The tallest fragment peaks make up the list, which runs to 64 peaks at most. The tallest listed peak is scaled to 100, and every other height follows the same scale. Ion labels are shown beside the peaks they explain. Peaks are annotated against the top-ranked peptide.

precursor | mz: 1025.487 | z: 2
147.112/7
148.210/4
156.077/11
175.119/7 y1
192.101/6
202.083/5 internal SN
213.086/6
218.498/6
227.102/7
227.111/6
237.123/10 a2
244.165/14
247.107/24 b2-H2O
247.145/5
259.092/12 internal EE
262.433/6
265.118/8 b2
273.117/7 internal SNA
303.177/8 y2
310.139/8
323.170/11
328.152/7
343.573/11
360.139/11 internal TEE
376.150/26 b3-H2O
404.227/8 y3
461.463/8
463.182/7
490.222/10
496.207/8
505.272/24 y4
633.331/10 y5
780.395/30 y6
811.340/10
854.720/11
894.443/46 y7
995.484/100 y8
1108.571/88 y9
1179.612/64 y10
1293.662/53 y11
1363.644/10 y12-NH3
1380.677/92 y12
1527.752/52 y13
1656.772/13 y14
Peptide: YTEEFSNALTNFQTTQR
Assignment confidence: fairly high
Formula: C89H132N24O32
Explained intensity: 81%
Cleavages seen: 15 of 16
Observed mass: 2048.959 Da
Order not fixed by the main ion series: Y1-T2

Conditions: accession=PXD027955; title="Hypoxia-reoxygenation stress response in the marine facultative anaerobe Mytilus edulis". Derived from Mytilus edulis. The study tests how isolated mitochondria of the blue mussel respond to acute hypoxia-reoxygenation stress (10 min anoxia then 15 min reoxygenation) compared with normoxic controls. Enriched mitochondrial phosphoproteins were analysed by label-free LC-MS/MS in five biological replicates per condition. Experimental condition: material: digestive gland mitochondria; extract: phosphoprotein enrichment; treatment: hypoxia-reoxygenation (10 min anoxia, 15 min reoxygenation). The proteins underwent trypsin digestion. Measured on Q Exactive.